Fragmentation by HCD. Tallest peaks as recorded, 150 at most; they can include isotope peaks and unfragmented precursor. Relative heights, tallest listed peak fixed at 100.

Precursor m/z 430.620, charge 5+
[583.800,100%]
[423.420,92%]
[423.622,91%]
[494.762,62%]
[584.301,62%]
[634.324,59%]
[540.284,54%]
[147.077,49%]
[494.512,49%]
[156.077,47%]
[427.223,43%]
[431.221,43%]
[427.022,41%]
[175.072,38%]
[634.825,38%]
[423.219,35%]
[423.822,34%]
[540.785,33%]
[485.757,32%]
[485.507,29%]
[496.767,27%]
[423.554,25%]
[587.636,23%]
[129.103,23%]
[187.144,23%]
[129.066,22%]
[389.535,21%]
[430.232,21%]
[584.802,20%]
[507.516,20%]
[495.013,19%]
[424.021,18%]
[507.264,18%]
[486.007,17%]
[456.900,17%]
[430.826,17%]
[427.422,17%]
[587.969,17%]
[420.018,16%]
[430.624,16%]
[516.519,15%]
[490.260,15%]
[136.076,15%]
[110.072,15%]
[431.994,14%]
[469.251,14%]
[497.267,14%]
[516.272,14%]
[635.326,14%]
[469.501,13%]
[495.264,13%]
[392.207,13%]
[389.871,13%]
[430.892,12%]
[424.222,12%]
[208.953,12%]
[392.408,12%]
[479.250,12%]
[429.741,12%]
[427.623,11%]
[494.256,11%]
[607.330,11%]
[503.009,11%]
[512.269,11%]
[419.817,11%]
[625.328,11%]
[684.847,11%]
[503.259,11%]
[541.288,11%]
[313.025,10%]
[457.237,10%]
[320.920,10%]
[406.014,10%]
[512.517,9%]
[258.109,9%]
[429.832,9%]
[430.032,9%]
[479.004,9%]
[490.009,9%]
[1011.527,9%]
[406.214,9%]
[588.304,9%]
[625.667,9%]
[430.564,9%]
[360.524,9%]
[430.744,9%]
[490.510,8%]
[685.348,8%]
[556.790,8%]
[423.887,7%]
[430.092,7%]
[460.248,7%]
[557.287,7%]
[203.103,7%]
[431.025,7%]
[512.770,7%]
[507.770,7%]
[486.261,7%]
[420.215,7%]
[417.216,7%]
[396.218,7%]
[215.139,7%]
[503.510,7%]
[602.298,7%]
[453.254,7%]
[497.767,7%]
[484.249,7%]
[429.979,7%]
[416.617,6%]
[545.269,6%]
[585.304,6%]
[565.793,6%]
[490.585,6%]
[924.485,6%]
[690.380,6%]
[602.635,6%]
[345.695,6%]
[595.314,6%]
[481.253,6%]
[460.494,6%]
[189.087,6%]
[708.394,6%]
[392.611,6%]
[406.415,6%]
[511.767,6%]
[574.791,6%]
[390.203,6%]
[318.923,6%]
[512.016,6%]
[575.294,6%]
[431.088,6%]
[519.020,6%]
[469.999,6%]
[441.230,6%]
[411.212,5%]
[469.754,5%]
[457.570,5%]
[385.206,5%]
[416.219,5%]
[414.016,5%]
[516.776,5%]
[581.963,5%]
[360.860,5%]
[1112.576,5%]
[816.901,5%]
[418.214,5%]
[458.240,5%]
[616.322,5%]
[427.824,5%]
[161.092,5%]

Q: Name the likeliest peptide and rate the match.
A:
#1 SSTIKYTTTSSSSRKSYKH	0.90

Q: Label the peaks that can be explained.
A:
110.072 immonium H
136.076 immonium Y
147.077 a2
156.077 y1
175.072 b2
258.109 b3-H2O
360.524 y9^3
360.860 y9^3 iso1
389.535 y10^3
389.871 y10^3 iso1
390.203 y10^3 iso2
423.219 y11^3
423.554 y11^3 iso1
423.887 y11^3 iso2
427.022 p-H2O^5
427.223 p-NH3^5
427.422 p-NH3^5 iso1
427.623 p-NH3^5 iso2
427.824 p-NH3^5 iso3
430.624 p^5
430.826 p^5 iso1
431.025 p^5 iso2
453.254 y7^2
456.900 y12^3
457.237 y12^3 iso1
457.570 y12^3 iso2
490.585 y13^3
496.767 y8^2
497.267 y8^2 iso1
497.767 y8^2 iso2
540.284 y9^2
540.785 y9^2 iso1
541.288 y9^2 iso2
574.791 y10-H2O^2
575.294 y10-H2O^2 iso1
583.800 y10^2
584.301 y10^2 iso1
584.802 y10^2 iso2
585.304 y10^2 iso3
587.636 y15^3
587.969 y15^3 iso1
588.304 y15^3 iso2
625.328 y16^3
625.667 y16^3 iso1
634.324 y11^2
634.825 y11^2 iso1
635.326 y11^2 iso2
684.847 y12^2
685.348 y12^2 iso1
816.901 y14^2

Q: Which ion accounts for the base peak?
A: The peak at m/z 583.800 is y10^2: the last 10 residues (SSSSRKSYKH), charge 2+.

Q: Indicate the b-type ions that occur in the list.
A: b2.

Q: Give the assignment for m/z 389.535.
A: Peak at m/z 389.535, assigned y10^3: the last 10 residues (SSSSRKSYKH), charge 3+.